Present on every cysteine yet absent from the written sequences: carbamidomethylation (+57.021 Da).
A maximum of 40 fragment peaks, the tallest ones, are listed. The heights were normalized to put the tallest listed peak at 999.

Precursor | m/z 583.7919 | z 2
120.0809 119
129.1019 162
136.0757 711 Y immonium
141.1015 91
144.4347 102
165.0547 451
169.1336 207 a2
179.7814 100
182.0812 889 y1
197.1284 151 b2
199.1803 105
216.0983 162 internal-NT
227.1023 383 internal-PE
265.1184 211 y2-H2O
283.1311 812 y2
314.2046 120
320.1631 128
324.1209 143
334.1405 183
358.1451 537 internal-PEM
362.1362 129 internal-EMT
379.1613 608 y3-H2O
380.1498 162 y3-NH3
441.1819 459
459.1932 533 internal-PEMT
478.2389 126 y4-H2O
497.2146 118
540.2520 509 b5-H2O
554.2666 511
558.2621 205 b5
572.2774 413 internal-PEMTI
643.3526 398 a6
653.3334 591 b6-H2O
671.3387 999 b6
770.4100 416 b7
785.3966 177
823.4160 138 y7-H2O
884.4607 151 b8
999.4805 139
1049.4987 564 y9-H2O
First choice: VPEMTIVNTY
Match probability: 99%
Elemental formula: C52H83N11O17S
Mass error: +0.3 ppm
Explained intensity: 76%
Cleavages seen: 6 of 9
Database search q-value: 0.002
Organism: Trichoplusia ni
Neutral mass: 1165.569 Da
Specificity: one end was not made by the enzyme

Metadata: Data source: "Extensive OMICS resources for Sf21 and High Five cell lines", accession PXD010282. The study covers Spodoptera frugiperda and Trichoplusia ni. Experimental condition: strain: High Five; material: cells; extract: tryptic peptides, high pH reversed-phase prefractionated; method: MaxQuant Andromeda peak list, HCD FTMS. enzyme=trypsin. Fragments with a clear isotope pattern were recalculated as singly charged ions.